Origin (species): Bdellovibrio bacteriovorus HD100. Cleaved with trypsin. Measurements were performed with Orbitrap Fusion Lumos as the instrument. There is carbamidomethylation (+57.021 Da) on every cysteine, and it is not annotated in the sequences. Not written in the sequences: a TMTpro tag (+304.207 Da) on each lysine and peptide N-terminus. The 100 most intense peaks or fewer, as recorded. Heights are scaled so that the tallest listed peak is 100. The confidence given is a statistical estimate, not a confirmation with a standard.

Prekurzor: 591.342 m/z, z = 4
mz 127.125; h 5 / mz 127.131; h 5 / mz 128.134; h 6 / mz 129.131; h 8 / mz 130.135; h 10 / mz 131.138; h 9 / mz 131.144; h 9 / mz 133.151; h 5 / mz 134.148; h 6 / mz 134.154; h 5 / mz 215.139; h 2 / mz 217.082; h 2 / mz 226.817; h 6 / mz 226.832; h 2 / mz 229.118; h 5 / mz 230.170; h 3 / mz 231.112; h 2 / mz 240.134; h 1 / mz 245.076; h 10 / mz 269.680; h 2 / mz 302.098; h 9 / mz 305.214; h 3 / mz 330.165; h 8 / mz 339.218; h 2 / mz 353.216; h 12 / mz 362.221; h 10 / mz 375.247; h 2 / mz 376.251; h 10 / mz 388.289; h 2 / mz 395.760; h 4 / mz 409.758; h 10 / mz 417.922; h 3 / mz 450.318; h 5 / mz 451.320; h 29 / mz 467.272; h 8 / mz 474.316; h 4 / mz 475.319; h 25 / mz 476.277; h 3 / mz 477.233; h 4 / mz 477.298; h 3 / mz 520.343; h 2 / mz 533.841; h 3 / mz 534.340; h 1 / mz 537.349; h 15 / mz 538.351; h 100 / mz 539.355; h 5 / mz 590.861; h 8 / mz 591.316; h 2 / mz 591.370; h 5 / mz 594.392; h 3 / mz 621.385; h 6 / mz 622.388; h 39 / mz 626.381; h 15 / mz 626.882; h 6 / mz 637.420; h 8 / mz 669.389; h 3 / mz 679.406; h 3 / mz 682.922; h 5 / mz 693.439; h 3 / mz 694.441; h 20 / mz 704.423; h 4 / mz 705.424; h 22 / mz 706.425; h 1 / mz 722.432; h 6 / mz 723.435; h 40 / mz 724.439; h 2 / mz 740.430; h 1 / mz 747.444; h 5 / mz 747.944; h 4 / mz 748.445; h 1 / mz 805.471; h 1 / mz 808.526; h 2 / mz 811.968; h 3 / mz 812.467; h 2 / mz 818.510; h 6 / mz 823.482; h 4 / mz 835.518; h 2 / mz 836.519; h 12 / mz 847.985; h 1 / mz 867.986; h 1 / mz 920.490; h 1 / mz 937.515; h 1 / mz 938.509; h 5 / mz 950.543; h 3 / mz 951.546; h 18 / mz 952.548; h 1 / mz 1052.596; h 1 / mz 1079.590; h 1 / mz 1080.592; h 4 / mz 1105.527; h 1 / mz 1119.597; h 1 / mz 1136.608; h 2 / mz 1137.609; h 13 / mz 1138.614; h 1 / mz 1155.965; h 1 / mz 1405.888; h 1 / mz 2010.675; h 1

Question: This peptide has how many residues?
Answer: It contains 13 residues.

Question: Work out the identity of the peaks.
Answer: 451.320 (y1), 538.351 (y2), 269.680 (y2²⁺), 669.389 (y3), 740.430 (y4), 477.298 (b3²⁺), 533.841 (b4²⁺), 626.381 (b6²⁺), 682.922 (b7²⁺), 747.444 (b8²⁺), 811.968 (b9²⁺), 520.343 (y2-H2O), 305.214 (whole tag), 127.125 (tag reporter), 127.131 (tag reporter), 128.134 (tag reporter), 129.131 (tag reporter), 130.135 (tag reporter), 131.138 (tag reporter), 131.144 (tag reporter), 133.151 (tag reporter), 134.148 (tag reporter), 134.154 (tag reporter), 534.340 (b4²⁺ iso1), 539.355 (y2 iso1), 626.882 (b6²⁺ iso1), 747.944 (b8²⁺ iso1), 748.445 (b8²⁺ iso2), 812.467 (b9²⁺ iso1)

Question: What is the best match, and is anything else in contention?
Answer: EKSINALEEAMSK (confidence 0.99)
Likely also present: AVFTLDEGVSK [z=3] - 475.319 (b2), 622.388 (b3), 637.420 (y3), 694.441 (y4), 723.435 (b4), 823.482 (y5), 836.519 (b5), 938.509 (y6), 951.546 (b6), 1080.592 (b7), 1137.609 (b8)